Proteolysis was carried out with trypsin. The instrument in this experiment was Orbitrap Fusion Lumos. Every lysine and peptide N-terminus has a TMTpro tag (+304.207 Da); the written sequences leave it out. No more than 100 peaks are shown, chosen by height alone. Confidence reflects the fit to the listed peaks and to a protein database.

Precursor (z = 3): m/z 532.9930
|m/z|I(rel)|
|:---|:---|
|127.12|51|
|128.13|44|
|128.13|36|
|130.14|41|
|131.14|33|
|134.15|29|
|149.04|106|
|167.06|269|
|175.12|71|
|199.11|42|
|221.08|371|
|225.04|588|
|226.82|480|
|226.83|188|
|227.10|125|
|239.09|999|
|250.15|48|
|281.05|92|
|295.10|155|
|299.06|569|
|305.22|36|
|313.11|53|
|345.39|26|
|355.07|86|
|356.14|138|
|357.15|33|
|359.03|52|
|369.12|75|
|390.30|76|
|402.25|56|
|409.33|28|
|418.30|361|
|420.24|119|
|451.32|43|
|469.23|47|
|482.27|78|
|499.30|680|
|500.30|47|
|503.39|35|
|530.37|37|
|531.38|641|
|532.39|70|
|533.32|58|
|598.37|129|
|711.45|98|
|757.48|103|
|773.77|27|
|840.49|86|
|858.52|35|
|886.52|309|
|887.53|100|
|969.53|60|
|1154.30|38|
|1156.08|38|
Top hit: LIPEELVPVQR (99%)
Mods: only the fixed ones
Theoretical neutral mass: 1595.9571 Da
Explained intensity: 43%
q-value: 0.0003
Observed mass: 1595.957 Da
Annotated peaks:
  175.12 y1
  402.25 y3
  499.30 y4
  250.15 y4(2+)
  598.37 y5
  711.45 y6
  840.49 y7
  969.53 y8
  418.30 b1
  531.38 b2
  757.48 b4
  886.52 b5
  482.27 y4-NH3
  390.30 a1
  503.39 a2
  858.52 a5
  356.14 internal PEE
  469.23 internal IPEE
  305.22 tag ion
  127.12 reporter ion
  128.13 reporter ion
  128.13 reporter ion
  130.14 reporter ion
  131.14 reporter ion
  134.15 reporter ion
  357.15 internal PEE+i
  500.30 y4+i
  532.39 b2+i
  887.53 b5+i